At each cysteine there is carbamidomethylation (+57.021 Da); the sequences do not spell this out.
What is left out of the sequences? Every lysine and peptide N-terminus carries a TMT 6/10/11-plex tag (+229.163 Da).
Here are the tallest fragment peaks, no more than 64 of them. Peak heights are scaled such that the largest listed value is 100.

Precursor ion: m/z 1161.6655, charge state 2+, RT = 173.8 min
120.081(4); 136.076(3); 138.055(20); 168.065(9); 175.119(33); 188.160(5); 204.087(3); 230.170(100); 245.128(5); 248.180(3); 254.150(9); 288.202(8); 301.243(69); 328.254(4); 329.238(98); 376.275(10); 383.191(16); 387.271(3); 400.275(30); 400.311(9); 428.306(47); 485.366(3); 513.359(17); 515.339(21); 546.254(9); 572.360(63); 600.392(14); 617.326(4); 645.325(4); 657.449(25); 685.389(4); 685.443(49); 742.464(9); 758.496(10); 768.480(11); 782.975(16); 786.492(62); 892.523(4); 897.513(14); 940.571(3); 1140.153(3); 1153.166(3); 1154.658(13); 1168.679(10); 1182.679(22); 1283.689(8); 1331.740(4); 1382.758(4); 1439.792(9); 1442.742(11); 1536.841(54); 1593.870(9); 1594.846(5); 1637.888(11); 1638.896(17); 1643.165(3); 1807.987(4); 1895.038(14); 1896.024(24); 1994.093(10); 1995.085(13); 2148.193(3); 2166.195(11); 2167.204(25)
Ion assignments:
175.12 → y1
288.20 → y2
387.27 → y3
892.52 → y7
1154.66 → y9
1283.69 → y10
1382.76 → y11
1439.79 → y12
1536.84 → y13
1637.89 → y14
1895.04 → y17
1994.09 → y18
329.24 → b1
428.31 → b2
515.34 → b3
572.36 → b4
685.44 → b5
786.49 → b6
940.57 → b8
1168.68 → b10
1331.74 → b11
1593.87 → b13
1807.99 → b15
768.48 → b6-H2O
301.24 → a1
400.31 → a2
657.45 → a5
758.50 → a6
254.15 → int PGV
383.19 → int PGVE
546.25 → int PGVEY
645.33 → int PGVEYV
136.08 → immonium Y
230.17 → intact tag
1638.90 → y14 isotope
1995.09 → y18 isotope
Best match: VVSGLTPGVEYVYTIQVLR (99%)
Elemental formula: C105[13C]4H177N24[15N]O30; Theoretical neutral mass: 2321.3198 Da; Precursor error: -1.4 ppm; Explained intensity: 75%; Taxon: Homo sapiens; Observed mass: 2321.316 Da; Order taken from the database: T14-I15

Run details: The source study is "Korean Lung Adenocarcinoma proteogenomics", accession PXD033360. The sample comes from Homo sapiens. Enzymatic digestion was performed using trypsin. Data were collected with HCD fragmentation on Q Exactive.